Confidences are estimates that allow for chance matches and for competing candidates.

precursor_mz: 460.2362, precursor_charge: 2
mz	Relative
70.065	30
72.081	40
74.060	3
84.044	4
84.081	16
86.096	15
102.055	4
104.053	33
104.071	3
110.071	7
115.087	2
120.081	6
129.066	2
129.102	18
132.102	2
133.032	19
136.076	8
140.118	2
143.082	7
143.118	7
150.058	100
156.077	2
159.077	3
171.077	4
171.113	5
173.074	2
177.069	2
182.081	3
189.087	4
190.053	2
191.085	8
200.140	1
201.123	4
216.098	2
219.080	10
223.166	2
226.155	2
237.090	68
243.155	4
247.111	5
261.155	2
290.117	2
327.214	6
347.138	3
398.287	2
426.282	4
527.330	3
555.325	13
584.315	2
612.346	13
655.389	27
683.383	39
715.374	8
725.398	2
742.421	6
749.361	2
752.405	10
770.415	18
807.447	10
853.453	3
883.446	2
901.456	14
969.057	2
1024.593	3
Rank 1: VARVEGASM (secure)
Modifications: none
Molecular formula: C37H66N12O13S
Mass error: -1.6 ppm
Backbone bonds with an ion: 7 of 8
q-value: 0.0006
Taxon: Homo sapiens
Neutral mass: 918.458 Da
Residues the ladder does not order: V1-A2
Marked peaks: y_1 at 150.058, y_2 at 237.090, immonium V at 72.081, b_7 at 683.383, immonium M at 104.053, a_7 at 655.389, b_8 at 770.415, b_6 at 612.346, b_5 at 555.325, b_8-H2O at 752.405, y_2-H2O at 219.080, a_2 at 143.118, a_8 at 742.421, b_3 at 327.214, b_2 at 171.113, immonium E-H2O at 84.044, immonium E at 102.055, b_4 at 426.282, y_4-H2O at 347.138, int(AS) at 159.077, a_5 at 527.330, int(GAS) at 216.098, y_3-H2O at 290.117, a_4 at 398.287, y_7 at 749.361, int(GA) at 129.066

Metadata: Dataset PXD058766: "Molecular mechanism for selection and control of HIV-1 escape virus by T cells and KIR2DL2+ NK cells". Organisms in this study: Homo sapiens and Human immunodeficiency virus 1. Sample details: strain: CD4.221-C*12:02; material: B lymphoblastoid cells; treatment: HIV-1 NL4-3 PolV472A infection; genotype: virus Pol V472A mutant; time: 3 days post infection; extract: HLA class I peptides (W6/32 immunoprecipitation); fraction: even fraction pool. These peptides were analyzed without prior protease digestion. What were the spectra measured on? Q Exactive HF.